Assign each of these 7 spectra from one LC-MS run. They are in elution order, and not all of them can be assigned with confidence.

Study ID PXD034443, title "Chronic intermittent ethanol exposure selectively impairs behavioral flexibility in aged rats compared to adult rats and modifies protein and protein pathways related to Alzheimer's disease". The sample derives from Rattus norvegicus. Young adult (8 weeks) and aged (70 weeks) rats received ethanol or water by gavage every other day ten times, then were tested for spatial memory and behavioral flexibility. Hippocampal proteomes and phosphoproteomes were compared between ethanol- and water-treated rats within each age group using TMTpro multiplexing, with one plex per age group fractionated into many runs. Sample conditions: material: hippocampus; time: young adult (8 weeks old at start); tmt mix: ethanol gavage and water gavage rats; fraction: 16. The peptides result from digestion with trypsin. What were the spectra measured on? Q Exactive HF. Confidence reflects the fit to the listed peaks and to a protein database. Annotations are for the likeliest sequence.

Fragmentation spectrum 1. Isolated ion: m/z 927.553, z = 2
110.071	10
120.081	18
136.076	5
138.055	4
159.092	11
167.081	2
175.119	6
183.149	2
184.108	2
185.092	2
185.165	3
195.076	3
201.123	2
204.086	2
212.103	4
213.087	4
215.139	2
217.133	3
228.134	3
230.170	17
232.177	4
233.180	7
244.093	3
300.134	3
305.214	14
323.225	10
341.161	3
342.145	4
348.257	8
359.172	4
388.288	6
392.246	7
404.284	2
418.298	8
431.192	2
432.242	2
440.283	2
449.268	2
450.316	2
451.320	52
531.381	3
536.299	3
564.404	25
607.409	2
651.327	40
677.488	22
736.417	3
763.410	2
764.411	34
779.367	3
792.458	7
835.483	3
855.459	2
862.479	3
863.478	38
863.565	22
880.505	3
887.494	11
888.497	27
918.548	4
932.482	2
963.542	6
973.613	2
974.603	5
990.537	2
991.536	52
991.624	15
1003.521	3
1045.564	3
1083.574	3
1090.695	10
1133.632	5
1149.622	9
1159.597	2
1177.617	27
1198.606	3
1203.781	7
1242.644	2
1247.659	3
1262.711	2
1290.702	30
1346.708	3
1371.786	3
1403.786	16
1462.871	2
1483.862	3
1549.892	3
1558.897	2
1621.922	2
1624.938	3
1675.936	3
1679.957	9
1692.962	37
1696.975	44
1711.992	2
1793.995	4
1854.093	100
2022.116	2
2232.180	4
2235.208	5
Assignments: precursor at 1854.093, b7 at 991.536, y1 at 451.320, b4 at 651.327, b6 at 863.478, b5 at 764.411, b9 at 1290.702, b8 at 1177.617, y2 at 564.404, y4 at 863.565, y3 at 677.488, b10 at 1403.786, y5 at 991.624, tag ion at 305.214, imm(W) at 159.092, y6 at 1090.695, a8 at 1149.622, b1 at 392.246, y7 at 1203.781, a7 at 963.542, y5-17 at 974.603, precursor-18^2 at 918.548, b3 at 536.299, internal-VQ at 228.134, a6 at 835.483, a5 at 736.417, b2 at 449.268, y10 at 1462.871, a9 at 1262.711, b8-18 at 1159.597
Leading candidate: (+304.21)-SGSDIVQWLIK(+304.21)
P(correct): 99%
Next best: none close
Calculated mass: 1853.0908 Da
Peptide ends: one end was not made by the enzyme

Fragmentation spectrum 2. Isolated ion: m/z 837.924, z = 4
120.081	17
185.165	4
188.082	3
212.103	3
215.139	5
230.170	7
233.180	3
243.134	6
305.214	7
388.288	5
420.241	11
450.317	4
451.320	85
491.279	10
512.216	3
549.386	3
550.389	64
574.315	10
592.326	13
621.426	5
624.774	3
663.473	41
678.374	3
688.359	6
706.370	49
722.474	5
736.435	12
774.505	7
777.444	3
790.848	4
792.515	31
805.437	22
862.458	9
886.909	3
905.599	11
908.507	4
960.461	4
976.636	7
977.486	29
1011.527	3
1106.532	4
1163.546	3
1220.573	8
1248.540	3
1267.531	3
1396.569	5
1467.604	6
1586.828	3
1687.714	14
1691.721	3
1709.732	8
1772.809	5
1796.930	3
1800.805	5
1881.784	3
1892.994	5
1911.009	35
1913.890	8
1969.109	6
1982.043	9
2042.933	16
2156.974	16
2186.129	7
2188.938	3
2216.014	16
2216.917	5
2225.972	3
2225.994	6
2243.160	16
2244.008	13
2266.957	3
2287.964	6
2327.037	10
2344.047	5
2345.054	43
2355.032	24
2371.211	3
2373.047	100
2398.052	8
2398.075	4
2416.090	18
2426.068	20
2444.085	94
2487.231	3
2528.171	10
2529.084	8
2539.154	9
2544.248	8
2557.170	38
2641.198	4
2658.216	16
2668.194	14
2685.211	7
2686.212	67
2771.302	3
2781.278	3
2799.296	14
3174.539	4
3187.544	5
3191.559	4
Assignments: nothing assigned
Leading candidate: no peptide assigned

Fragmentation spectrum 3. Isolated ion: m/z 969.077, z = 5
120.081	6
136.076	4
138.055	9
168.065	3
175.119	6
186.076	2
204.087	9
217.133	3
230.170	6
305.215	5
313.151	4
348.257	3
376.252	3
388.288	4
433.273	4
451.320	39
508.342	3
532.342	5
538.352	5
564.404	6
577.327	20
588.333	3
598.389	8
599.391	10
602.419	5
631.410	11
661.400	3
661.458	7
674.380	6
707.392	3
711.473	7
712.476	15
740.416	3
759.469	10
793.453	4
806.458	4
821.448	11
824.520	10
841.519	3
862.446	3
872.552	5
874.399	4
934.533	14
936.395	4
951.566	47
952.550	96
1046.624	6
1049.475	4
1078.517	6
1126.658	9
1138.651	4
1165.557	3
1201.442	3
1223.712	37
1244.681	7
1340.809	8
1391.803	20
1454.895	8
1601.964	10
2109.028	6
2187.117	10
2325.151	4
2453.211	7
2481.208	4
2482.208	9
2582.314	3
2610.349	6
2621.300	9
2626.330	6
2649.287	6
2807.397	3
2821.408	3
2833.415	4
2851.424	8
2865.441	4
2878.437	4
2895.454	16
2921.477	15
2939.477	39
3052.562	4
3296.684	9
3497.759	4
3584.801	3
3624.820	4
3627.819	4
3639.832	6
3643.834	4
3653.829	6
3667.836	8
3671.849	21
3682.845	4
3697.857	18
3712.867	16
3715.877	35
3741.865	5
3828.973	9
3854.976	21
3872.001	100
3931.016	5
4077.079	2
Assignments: y1 at 451.320, b3 at 631.410, b4 at 759.469, y16 at 2187.117, y4 at 824.520, b9 at 1244.681, y2 at 564.404, b2 at 532.342, tag ion at 305.215, b5 at 872.552, imm(Y) at 136.076, b1 at 433.273, y7 at 1138.651
Leading candidate: (+304.21)-QVVQLEN(+0.98)GAPAEEEEEEEEPIPPMSSYC(+57.02)LLAENPYIK(+304.21)
P(correct): 90%
Next best: none close
Calculated mass: 4840.3484 Da

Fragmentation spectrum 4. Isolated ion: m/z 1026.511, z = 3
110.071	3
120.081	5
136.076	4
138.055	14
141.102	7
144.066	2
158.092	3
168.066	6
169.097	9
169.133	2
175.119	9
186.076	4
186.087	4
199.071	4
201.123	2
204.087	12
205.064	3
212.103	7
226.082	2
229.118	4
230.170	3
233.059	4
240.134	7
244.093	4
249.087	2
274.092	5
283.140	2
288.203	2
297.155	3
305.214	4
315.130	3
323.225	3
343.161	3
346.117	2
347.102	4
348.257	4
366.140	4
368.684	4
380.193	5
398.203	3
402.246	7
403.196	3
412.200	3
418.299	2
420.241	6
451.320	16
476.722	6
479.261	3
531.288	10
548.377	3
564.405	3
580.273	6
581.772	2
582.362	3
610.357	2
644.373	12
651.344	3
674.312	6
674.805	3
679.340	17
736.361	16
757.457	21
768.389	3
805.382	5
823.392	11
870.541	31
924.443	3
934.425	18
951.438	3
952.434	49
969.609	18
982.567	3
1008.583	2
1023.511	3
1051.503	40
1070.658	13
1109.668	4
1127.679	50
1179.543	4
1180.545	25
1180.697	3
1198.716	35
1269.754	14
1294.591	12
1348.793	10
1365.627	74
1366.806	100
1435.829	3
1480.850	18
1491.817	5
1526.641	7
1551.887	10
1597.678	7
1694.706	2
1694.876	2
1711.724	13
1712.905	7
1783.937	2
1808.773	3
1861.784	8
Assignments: nothing assigned
Leading candidate: no confident match

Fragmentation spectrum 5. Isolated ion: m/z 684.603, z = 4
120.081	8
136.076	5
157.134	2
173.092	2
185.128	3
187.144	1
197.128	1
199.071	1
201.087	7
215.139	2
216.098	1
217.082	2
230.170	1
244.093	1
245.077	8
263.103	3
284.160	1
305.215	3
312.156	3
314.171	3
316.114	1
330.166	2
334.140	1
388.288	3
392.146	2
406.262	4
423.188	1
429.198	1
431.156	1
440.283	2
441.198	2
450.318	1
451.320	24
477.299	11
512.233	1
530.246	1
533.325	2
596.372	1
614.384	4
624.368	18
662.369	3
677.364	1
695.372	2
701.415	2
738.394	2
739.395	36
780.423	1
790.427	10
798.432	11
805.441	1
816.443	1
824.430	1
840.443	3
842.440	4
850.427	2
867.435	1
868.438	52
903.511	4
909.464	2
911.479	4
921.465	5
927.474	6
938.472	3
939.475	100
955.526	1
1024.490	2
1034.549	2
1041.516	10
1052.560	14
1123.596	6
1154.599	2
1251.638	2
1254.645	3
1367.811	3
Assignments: b6 at 939.475, b5 at 868.438, b4 at 739.395, y1 at 451.320, b3 at 624.368, b7 at 1052.560, b2 at 477.299, y4 at 798.432, y6 at 1041.516, imm(F) at 120.081, internal-DE at 245.077, internal-EA at 201.087, y5 at 927.474, b8 at 1123.596, imm(Y) at 136.076, b6-18 at 921.465, a6 at 911.479, b1 at 406.262, y2 at 614.384, internal-AI at 185.128, internal-EAI at 314.171, internal-LDT-18 at 312.156, tag ion at 305.215, a5 at 840.443, internal-FD at 263.103, internal-DT at 217.082, internal-EA-28 at 173.092, y6-17 at 1024.490, internal-AI-28 at 157.134, y3 at 701.415, y7 at 1154.599, y5-18 at 909.464, internal-LDT at 330.166, internal-TL at 215.139, b5-18 at 850.427, b7-18 at 1034.549, internal-FDE at 392.146, internal-TL-28 at 187.144, internal-TL-18 at 197.128, internal-NE at 244.093, internal-AFD at 334.140, a3 at 596.372, internal-DEA at 316.114, internal-DEAI at 429.198, y4-18 at 780.423, internal-DT-18 at 199.071, internal-NE-28 at 216.098
Leading candidate: (+304.21)-TAFDEAIAELDTLNED(-18.01)SYK(+304.21)
P(correct): 60%
Next best: (+304.21)-TAFDEAIAELDTLNE(-18.01)DSYK(+304.21) (25%)
Positional isomers that this scan does not fully resolve.

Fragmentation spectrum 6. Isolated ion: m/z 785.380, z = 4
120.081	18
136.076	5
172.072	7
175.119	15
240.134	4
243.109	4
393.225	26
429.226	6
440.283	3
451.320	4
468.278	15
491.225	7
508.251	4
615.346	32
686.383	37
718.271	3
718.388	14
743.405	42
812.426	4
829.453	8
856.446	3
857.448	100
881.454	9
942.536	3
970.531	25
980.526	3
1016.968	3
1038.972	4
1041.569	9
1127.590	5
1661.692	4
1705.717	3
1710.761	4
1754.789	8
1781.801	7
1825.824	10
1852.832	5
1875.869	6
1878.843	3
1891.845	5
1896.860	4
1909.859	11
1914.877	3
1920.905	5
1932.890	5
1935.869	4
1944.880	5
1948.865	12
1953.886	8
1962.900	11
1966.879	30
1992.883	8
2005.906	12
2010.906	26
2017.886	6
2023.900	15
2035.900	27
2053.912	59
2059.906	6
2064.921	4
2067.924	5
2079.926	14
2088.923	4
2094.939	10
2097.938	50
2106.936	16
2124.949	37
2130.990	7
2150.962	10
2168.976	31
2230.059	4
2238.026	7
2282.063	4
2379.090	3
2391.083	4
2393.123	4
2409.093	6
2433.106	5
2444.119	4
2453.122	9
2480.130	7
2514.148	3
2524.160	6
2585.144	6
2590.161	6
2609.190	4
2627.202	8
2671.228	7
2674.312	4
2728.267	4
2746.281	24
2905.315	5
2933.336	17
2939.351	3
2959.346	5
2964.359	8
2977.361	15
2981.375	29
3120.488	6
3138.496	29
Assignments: nothing assigned
Leading candidate: none found

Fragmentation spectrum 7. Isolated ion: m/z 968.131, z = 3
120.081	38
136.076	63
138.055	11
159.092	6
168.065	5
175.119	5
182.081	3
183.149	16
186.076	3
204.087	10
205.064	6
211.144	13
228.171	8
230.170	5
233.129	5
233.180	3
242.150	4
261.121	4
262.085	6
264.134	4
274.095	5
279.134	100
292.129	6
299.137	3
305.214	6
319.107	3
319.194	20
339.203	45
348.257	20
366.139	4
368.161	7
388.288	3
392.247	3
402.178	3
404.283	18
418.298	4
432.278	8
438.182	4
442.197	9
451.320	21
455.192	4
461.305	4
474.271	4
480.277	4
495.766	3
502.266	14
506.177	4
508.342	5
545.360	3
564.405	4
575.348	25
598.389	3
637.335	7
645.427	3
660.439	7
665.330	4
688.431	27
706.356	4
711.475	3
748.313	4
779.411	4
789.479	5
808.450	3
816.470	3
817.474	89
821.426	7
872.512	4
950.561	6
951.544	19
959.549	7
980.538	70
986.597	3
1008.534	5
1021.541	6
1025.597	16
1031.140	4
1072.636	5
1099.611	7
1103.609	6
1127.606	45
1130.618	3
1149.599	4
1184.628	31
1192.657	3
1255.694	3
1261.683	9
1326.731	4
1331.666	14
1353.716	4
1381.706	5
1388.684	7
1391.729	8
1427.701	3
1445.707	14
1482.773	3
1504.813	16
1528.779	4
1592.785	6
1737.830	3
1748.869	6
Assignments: y2 at 279.134, b5 at 817.474, b6 at 980.538, imm(Y) at 136.076, internal-PLQ at 339.203, b7 at 1127.606, imm(F) at 120.081, b8 at 1184.628, b4 at 688.431, b3 at 575.348, b1 at 404.283, internal-PL-28 at 183.149, b11 at 1445.707, internal-PLQY at 502.266, b9 at 1331.666, internal-PL at 211.144, y3 at 442.197, a7 at 1099.611, a4 at 660.439, internal-YFG at 368.161, b10 at 1388.684, internal-GM(+15.99) at 205.064, internal-GM(+15.99)G at 262.085, b14-64 at 1748.869, tag ion at 305.214, internal-QY at 292.129, b12 at 1592.785, b11-64 at 1381.706, a5 at 789.479, internal-QYY at 455.192, internal-QY-28 at 264.134, internal-PLQYY at 665.330, internal-LQ at 242.150, b12-64 at 1528.779, b2 at 461.305, b13-18 at 1737.830, b11-18 at 1427.701, y1 at 182.081, internal-GM(+15.99)GG at 319.107
Leading candidate: (+304.21)-VGNIEYFGM(+15.99)GGFYGFPLQYYPY
P(correct): 99%
Next best: none close
Calculated mass: 2901.3685 Da
Peptide ends: one end was not made by the enzyme